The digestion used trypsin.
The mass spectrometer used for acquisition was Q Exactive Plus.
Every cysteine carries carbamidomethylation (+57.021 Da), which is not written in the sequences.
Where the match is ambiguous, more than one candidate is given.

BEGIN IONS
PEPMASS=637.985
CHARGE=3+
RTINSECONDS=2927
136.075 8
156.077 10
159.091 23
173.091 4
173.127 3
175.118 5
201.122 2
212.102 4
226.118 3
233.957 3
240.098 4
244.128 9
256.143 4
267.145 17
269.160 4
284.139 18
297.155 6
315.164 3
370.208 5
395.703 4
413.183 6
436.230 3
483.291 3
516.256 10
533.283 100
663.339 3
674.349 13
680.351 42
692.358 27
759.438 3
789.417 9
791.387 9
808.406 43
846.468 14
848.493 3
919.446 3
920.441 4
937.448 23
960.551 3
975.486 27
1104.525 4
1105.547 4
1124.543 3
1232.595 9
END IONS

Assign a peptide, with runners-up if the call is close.
KFELSSPWEQFPNFR [confident]

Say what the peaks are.
175.118 y1; 436.230 y3; 533.283 y4; 267.145 y4++; 680.351 y5; 808.406 y6; 937.448 y7; 692.358 b6; 789.417 b7; 975.486 b8; 1104.525 b9; 1232.595 b10; 516.256 y4-NH3; 791.387 y6-NH3; 919.446 y7-H2O; 674.349 b6-H2O; 173.127 internal-LS-CO; 201.122 internal-LS; 212.102 internal-PN; 256.143 internal-PW-CO; 284.139 internal-PW; 413.183 internal-PWE; 159.091 imm. W; 920.441 y7-H2O iso1

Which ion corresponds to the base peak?
The peak at m/z 533.283 comes from y4, that is, the last 4 residues (PNFR), charge 1+.

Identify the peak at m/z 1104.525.
m/z 1104.525 is assigned as b9, that is, the first 9 residues (KFELSSPWE), charge 1+.